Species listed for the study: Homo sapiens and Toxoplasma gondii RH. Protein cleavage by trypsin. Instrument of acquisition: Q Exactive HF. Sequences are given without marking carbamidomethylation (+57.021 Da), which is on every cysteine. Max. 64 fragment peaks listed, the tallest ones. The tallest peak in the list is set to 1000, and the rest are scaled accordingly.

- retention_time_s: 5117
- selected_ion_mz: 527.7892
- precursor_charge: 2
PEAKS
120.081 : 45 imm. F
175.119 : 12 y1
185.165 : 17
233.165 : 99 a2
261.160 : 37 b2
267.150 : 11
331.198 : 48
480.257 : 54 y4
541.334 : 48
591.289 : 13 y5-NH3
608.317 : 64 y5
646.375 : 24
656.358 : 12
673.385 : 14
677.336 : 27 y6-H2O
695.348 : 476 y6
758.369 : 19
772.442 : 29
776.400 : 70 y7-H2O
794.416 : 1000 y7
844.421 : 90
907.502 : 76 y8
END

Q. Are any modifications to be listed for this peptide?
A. None.

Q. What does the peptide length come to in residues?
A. Residue count: 9.

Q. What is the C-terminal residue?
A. Arginine, symbol R.

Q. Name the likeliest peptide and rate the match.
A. FIVSQASFR
Assignment confidence: confident, 99%

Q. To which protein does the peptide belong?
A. Proteasome subunit beta (BN1205_058240, B9PX34, Toxoplasma gondii), residues 169 to 177.

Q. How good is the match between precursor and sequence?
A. m/z (calc) = 527.7876; error = +3.0 ppm.

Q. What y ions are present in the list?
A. y1, y4, y5, y6, y7 and y8.

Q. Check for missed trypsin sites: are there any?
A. No, none.